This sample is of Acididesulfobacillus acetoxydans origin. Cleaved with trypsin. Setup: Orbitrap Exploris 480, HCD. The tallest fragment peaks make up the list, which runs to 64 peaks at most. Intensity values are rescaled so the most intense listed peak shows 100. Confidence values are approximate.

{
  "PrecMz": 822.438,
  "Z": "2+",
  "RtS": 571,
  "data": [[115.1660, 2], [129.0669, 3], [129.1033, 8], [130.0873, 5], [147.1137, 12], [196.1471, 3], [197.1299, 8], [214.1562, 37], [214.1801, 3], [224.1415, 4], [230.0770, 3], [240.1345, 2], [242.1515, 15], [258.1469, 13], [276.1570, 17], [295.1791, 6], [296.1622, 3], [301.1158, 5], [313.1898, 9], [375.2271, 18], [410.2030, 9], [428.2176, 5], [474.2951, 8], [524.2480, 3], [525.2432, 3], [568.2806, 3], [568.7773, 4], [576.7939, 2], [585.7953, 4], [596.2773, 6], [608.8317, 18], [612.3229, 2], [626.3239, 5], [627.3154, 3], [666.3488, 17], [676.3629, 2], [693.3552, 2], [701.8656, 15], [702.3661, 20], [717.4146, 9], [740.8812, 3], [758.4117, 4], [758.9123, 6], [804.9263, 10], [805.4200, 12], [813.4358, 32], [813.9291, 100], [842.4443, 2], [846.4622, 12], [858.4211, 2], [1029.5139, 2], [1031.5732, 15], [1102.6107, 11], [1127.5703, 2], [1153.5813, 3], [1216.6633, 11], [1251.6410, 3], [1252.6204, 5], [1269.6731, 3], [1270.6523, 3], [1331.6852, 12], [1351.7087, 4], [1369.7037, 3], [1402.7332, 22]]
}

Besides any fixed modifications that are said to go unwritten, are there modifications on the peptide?
Yes. Modification list: deamidation on N4.

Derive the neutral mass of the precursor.
Computed: 1642.861 Da. Method: (m/z − 1.00728) × 2.

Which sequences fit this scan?
  QIAN[Deamidated]NAGKEGSVVVEK - 0.99

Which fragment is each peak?
147.11 -> y1, 276.16 -> y2, 375.23 -> y3, 474.30 -> y4, 717.41 -> y7, 846.46 -> y8, 1031.57 -> y10, 1102.61 -> y11, 1216.66 -> y12, 608.83 -> y12^2, 1331.69 -> y13, 666.35 -> y13^2, 1402.73 -> y14, 701.87 -> y14^2, 758.41 -> y15^2, 242.15 -> b2, 313.19 -> b3, 428.22 -> b4, 585.80 -> b12^2, 129.10 -> y1-H2O, 130.09 -> y1-NH3, 258.15 -> y2-H2O, 693.36 -> y14-NH3^2, 224.14 -> b2-H2O, 295.18 -> b3-H2O, 296.16 -> b3-NH3, 410.20 -> b4-H2O, 524.25 -> b5-H2O, 596.28 -> b6-NH3, 576.79 -> b12-H2O^2, 1251.64 -> b13-H2O, 1252.62 -> b13-NH3, 626.32 -> b13-H2O^2, 1351.71 -> b14-NH3, 740.88 -> b15-NH3^2, 214.16 -> a2, 813.44 -> parent-H2O^2, 813.93 -> parent-NH3^2, 129.07 -> int(AG), 230.08 -> int(N[Deamidated]N), 301.12 -> int(AN[Deamidated]N), 702.37 -> y14^2 iso1, 758.91 -> y15^2 iso1

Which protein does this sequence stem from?
Chaperonin GroEL (groEL, A0A8S0XW11), residues 450 to 465.

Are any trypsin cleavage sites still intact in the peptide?
Count: 1. Location: after K8.